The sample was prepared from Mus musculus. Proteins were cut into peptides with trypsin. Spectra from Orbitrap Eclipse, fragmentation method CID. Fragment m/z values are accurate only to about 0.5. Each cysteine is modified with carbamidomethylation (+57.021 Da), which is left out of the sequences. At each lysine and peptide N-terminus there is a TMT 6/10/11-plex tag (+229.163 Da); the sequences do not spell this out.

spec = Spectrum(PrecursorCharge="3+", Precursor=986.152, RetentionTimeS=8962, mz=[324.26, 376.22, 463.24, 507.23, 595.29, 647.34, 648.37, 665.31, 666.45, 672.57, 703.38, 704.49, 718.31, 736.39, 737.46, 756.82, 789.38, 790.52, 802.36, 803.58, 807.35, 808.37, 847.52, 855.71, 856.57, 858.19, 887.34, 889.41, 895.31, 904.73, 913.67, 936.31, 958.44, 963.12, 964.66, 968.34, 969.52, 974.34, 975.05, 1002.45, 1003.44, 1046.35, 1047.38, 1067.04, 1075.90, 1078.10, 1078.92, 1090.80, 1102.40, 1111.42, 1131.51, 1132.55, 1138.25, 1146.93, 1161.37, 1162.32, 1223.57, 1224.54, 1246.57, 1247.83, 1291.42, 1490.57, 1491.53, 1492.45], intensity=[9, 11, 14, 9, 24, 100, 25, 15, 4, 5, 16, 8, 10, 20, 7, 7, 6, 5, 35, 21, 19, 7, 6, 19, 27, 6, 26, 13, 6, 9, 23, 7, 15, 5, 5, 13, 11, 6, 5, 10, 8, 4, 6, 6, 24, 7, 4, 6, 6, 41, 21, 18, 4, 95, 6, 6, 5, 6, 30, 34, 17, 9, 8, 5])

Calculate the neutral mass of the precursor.
The value is 2955.434 Da, the product of (m/z − 1.00728) and 3.

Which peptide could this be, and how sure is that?
NYPVVSIEDPFDQDDWAAW(ox)SK
Match confidence: 90%
Alternative assignments: none

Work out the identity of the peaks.
376.22 (y1) | 463.24 (y2) | 507.23 (b2) | 647.34 (y3-H2O) | 648.37 (y3-H2O iso1) | 665.31 (y3) | 666.45 (y3 iso1) | 672.57 (b10++) | 703.38 (b4) | 704.49 (b4 iso1) | 718.31 (y4-H2O) | 736.39 (y4) | 737.46 (y4 iso1) | 789.38 (y5-H2O) | 802.36 (b5) | 807.35 (y5) | 808.37 (y5 iso1) | 855.71 (y12++) | 889.41 (b6) | 913.67 (y13++) | 1002.45 (b7) | 1003.44 (b7 iso1) | 1075.90 (b16++) | 1078.10 (y16++) | 1111.42 (b17++) | 1131.51 (b8) | 1132.55 (b8 iso1) | 1146.93 (b18++) | 1223.57 (y8) | 1246.57 (b9) | 1247.83 (b19++) | 1291.42 (b20++) | 1490.57 (b11) | 1491.53 (b11 iso1)

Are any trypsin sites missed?
Missed cleavages: none.

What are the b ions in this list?
b2, b4, b5, b6, b7, b8, b9, b10, b11, b16, b17, b18, b19 and b20.